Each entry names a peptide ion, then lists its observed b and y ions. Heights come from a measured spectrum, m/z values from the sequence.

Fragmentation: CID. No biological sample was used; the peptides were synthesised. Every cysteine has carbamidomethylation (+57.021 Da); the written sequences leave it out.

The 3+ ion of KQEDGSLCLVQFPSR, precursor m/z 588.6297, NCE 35
175.119	5	y1+
180.106	1	y3++
251.119	1	b4++
253.640	2	y4++
257.161	1	b2+
262.151	2	y2+
279.630	1	b5++
317.669	13	y5++
359.204	46	y3+
367.203	12	y6++
379.688	2	b7++
386.203	4	b3+
423.745	8	y7++
459.703	9	b8++
501.230	8	b4+
503.761	11	y8++
506.272	74	y4+
516.245	46	b9++
558.252	10	b5+
560.303	5	y9++
565.779	72	b10++
603.819	2	y10++
629.808	88	b11++
634.331	100	y5+
645.284	4	b6+
689.843	3	y12++
703.343	53	b12++
733.399	30	y6+
751.869	5	b13++
754.364	4	y13++
758.368	10	b7+
795.385	6	b14++
818.393	43	y14++
846.483	12	y7+
918.399	7	b8+
1006.514	3	y8+
1031.483	12	b9+
1130.551	9	b10+
1258.610	1	b11+

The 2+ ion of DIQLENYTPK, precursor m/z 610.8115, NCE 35
229.118	14	b2+
244.166	28	y2+
345.213	46	y3+
357.177	35	b3+
376.185	1	y6++
470.261	21	b4+
496.756	100	y8++
508.277	9	y4+
553.298	3	y9++
599.304	13	b5+
622.320	26	y5+
713.346	6	b6+
751.362	58	y6+
864.446	73	y7+
876.410	40	b7+
977.457	42	b8+
992.505	36	y8+
1074.510	1	b9+

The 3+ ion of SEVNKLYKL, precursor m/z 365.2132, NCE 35
132.102	1	y1+
212.134	1	y3++
217.082	17	b2+
260.197	1	y2+
268.676	2	y4++
279.648	1	b5++
316.150	1	b3+
332.723	1	y5++
336.190	2	b6++
389.745	5	y6++
417.721	1	b7++
423.260	5	y3+
439.279	100	y7++
481.769	2	b8++
503.800	7	y8++
536.344	1	y4+
558.288	1	b5+
664.439	1	y5+
671.372	1	b6+
778.482	1	y6+
834.436	1	b7+

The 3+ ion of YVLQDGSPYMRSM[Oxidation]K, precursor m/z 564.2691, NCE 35
191.094	1	y3++
263.139	10	b2+
269.144	1	y4++
294.148	1	y2+
376.223	2	b3+
381.180	1	y3+
416.196	1	y6++
464.723	2	y7++
504.282	1	b4+
508.239	1	y8++
536.749	5	y9++
537.281	5	y4+
594.263	11	y10++
619.309	1	b5+
658.292	17	y11++
668.322	1	y5+
676.330	1	b6+
699.330	1	b12++
714.834	100	y12++
763.362	1	b7+
764.368	4	y13++
772.847	1	b13++
831.385	1	y6+
860.415	1	b8+
928.438	1	y7+
1015.470	1	y8+
1023.478	1	b9+
1072.491	1	y9+
1154.519	1	b10+
1187.518	1	y10+

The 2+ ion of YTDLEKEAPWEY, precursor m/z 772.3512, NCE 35
265.118	2	b2+
311.124	2	y2+
380.145	5	b3+
440.208	1	b7++
493.229	4	b4+
497.203	3	y3+
524.253	1	b9++
526.240	1	y8++
582.782	1	y9++
594.256	84	y4+
617.293	6	b10++
622.272	12	b5+
640.296	1	y10++
665.293	10	y5+
681.814	79	b11++
690.820	2	y11++
750.367	5	b6+
794.336	1	y6+
879.409	10	b7+
922.430	15	y7+
950.447	100	b8+
1047.499	4	b9+
1051.473	11	y8+
1164.557	3	y9+
1233.579	17	b10+
1279.584	8	y10+
1362.621	3	b11+
1380.632	1	y11+

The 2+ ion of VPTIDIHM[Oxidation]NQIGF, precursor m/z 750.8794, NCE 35
223.108	1	y2+
298.176	2	b3+
336.192	5	y3+
388.719	1	b7++
411.260	3	b4+
431.697	1	y7++
462.236	1	b8++
464.250	1	y4+
488.239	1	y8++
519.258	6	b9++
526.287	15	b5+
578.293	3	y5+
583.287	86	b10++
602.295	2	y10++
639.829	100	b11++
652.819	2	y11++
668.340	23	b12++
701.345	32	y12++
725.329	4	y6+
776.430	9	b7+
862.388	16	y7+
923.466	6	b8+
975.472	13	y8+
1037.508	7	b9+
1090.499	17	y9+
1165.567	25	b10+
1203.583	6	y10+
1278.651	3	b11+
1304.630	7	y11+
1335.673	1	b12+
1401.683	1	y12+

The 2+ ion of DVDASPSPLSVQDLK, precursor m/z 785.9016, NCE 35
260.197	2	y2+
330.130	7	b3+
375.224	2	y3+
401.167	8	b4+
450.263	1	y8++
488.199	28	b5+
493.779	1	y9++
503.282	7	y4+
542.306	7	y10++
585.822	7	y11++
602.351	4	y5+
621.340	4	y12++
672.284	5	b7+
678.854	10	y13++
689.383	9	y6+
728.388	1	y14++
769.336	1	b8+
802.467	1	y7+
882.420	5	b9+
899.520	16	y8+
969.452	2	b10+
986.552	5	y9+
1068.521	4	b11+
1083.604	100	y10+
1170.636	22	y11+
1196.579	3	b12+
1241.674	2	y12+
1311.606	2	b13+
1356.701	1	y13+
1424.690	4	b14+
1455.769	1	y14+

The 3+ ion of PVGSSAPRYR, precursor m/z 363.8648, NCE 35
169.595	62	y2++
175.119	2	y1+
197.128	25	b2+
247.645	1	y3++
254.150	2	b3+
296.172	2	y4++
331.690	3	y5++
338.182	1	y2+
375.206	4	y6++
376.706	1	b8++
418.722	9	y7++
428.214	1	b5+
458.238	1	b9++
494.283	1	y3+
496.767	100	y9++
499.251	1	b6+
591.336	1	y4+
596.304	1	b7+
662.373	1	y5+
749.405	1	y6+
752.405	1	b8+
836.437	1	y7+

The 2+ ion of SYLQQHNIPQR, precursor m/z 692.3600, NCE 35
251.103	6	b2+
303.178	1	y2+
314.182	1	y5++
364.187	6	b3+
379.185	1	b6++
382.712	3	y6++
400.230	100	y3+
436.206	1	b7++
446.741	1	y7++
492.245	3	b4+
510.770	5	y8++
513.314	19	y4+
541.275	2	b9++
567.312	31	y9++
605.304	2	b10++
620.304	5	b5+
627.357	25	y5+
648.844	7	y10++
757.363	11	b6+
764.416	33	y6+
871.406	18	b7+
892.475	23	y7+
984.490	83	b8+
1020.533	10	y8+
1081.542	1	b9+
1133.617	3	y9+
1209.601	3	b10+
1296.681	1	y10+

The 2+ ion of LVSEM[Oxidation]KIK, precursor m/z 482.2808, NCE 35
147.113	3	y1+
213.160	19	b2+
260.197	3	y2+
268.167	1	y4++
300.192	2	b3+
376.205	35	y6++
388.292	2	y3+
409.228	1	b7++
425.739	15	y7++
429.234	3	b4+
535.327	7	y4+
576.270	1	b5+
664.370	5	y5+
704.365	4	b6+
751.402	100	y6+
817.449	15	b7+
850.470	3	y7+

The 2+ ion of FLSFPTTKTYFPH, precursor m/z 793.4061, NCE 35
253.130	16	y2+
261.160	7	b2+
348.192	8	b3+
396.706	1	y6++
400.198	4	y3+
447.229	1	y7++
495.260	2	b4+
497.753	1	y8++
512.279	1	b9++
546.280	30	y9++
563.261	3	y4+
592.313	1	b5+
593.811	1	b10++
619.814	23	y10++
663.330	36	y11++
664.309	10	y5+
667.345	1	b11++
693.361	2	b6+
715.871	3	b12++
719.872	8	y12++
893.452	5	y7+
922.503	3	b8+
994.499	6	y8+
1023.551	3	b9+
1091.552	100	y9+
1186.614	15	b10+
1238.620	5	y10+
1325.652	11	y11+
1333.683	62	b11+
1430.735	2	b12+
1438.737	1	y12+

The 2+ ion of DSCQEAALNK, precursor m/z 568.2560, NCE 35
203.066	3	b2+
261.156	47	y2+
323.182	1	y6++
363.097	11	b3+
374.240	52	y3+
387.211	1	y7++
445.277	55	y4+
467.227	100	y8++
491.155	15	b4+
510.743	13	y9++
516.314	46	y5+
620.198	29	b5+
645.357	40	y6+
691.235	36	b6+
762.272	51	b7+
773.415	46	y7+
875.356	64	b8+
933.446	12	y8+
989.399	21	b9+